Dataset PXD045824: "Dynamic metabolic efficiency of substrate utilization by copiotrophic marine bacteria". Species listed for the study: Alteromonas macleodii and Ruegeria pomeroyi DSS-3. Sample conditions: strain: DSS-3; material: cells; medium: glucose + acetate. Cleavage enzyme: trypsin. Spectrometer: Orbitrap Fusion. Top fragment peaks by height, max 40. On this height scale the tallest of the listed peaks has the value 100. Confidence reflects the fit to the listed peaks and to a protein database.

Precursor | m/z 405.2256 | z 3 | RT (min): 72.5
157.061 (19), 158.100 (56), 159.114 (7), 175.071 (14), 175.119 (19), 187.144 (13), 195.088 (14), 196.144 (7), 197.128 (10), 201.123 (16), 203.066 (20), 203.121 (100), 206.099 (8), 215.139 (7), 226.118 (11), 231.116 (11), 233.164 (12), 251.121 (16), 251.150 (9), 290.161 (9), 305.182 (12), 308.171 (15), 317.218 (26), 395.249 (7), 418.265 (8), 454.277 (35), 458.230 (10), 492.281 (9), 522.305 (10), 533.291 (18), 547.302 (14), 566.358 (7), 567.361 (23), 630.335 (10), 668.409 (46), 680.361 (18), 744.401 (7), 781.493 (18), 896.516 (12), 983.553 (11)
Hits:
* MVSDLTLHGLK | 99%
Mods: none; Formula: C53H92N14O16S; Calculated monoisotopic mass: 1212.6536 Da; Precursor mass error: +1.1 ppm; Cleavages seen: 7 of 10; From protein: Transcriptional regulator, TetR family (SPO0743, Q5LVF9); Position in protein: 186-196; Taxon: Ruegeria pomeroyi; Measured neutral mass: 1212.655 Da; Order not fixed by the main ion series: M1-V2, G9-K11
What each peak is: [(159.114, "y3^2+"), (175.071, "internal-SD-28"), (187.144, "internal-LT-28"), (195.088, "internal-HG"), (197.128, "internal-LT-18"), (203.066, "internal-SD"), (203.121, "a2"), (215.139, "internal-LT"), (231.116, "b2"), (251.150, "internal-LH"), (308.171, "internal-LHG"), (317.218, "y3"), (454.277, "y4"), (492.281, "y9^2+"), (567.361, "y5"), (668.409, "y6"), (781.493, "y7"), (896.516, "y8"), (983.553, "y9")]
Likely co-fragmented peptide: MFDLTGK [z=2] - y3 305.182, y4 418.265, y5 533.291, y6 680.361